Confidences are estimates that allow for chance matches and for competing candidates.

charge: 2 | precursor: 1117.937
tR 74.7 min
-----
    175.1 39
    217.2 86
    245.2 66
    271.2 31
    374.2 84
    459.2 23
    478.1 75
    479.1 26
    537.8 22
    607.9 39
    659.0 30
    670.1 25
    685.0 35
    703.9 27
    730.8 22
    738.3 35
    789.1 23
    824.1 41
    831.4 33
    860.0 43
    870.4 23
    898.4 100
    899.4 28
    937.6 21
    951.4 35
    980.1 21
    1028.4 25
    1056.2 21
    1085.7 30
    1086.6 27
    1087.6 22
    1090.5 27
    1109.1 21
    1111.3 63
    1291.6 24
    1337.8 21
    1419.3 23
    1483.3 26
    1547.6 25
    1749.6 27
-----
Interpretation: MIEISNEC(+57.02)M(+15.99)NVC(+57.02)EMGMDR
Est. probability: 99%
Other contenders: none found
Modifications: carbamidomethylation on C8, oxidation on M9 and carbamidomethylation on C12
Share of listed intensity explained: 53%
Protein's organism: Danio rerio
Observed mass: 2233.859 Da
Residues the ladder does not order: M1-I2, I4-S5, E7-M9, N10-V11, E13-M14, G15-D17
Ions assigned: y7 (898.4); a2 (217.2); b3 (374.2); y4 (478.1); b2 (245.2); y9 (1111.3); y1 (175.1); y6 (738.3); y13++ (831.4); y7 M+1 (899.4); y4 M+1 (479.1); b6-H2O (670.1); y12 (1547.6); a4 (459.2); b11 (1337.8); p-H2O++ (1109.1)

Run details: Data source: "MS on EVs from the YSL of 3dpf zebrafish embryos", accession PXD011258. The sample was obtained from Danio rerio. The sample: material: extracellular vesicles. The protease used was trypsin. Run on LTQ Orbitrap, fragmented with HCD. Expect fragment mass errors of up to 0.5 m/z.